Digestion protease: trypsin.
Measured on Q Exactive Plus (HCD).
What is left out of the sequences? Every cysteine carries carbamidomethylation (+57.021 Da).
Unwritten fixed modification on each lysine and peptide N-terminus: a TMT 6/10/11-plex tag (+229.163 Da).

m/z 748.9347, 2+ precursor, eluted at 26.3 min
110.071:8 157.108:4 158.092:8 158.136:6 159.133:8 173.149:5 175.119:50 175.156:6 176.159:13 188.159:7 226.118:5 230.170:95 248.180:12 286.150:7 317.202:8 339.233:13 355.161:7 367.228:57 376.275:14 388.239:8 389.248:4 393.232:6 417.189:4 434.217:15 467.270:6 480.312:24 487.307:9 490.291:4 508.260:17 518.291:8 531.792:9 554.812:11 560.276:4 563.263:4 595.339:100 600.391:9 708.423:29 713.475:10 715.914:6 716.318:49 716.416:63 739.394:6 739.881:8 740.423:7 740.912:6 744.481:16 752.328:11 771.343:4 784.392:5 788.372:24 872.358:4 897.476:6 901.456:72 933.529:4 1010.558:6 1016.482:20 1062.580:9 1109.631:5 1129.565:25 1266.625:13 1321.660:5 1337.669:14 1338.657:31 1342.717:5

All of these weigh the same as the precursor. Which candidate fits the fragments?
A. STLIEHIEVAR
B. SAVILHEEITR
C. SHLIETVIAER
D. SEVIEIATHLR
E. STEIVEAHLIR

Option B. Matched b and y ion counts: 2 for A, 14 for B, 2 for C, 2 for D and 2 for E.

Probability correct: 0.99
Matched peaks: tag ion 230.170, y(1) 175.119, b(8)++ 554.812, b(5) 713.475, b(4) 600.391, b(3) 487.307, y(4) 518.291, y(1)-NH3 158.092, imm(H) 110.071, b(2) 388.239, b(1) 317.202, parent-NH3++ 740.423, y(8) 1010.558, y(7) 897.476, y(6) 784.392, y(9) 1109.631, b(7)++ 490.291, y(3) 389.248, y(1)-H2O 157.108
Probably mixed in: HIDLPQEMQR (2+, m/z 748.40): y(3) 434.217, b(2) 480.312, y(4) 563.263, b(3) 595.339, b(4) 708.423, y(6) 788.372, y(7) 901.456, b(6) 933.529, y(8) 1016.482, b(7) 1062.580, y(9) 1129.565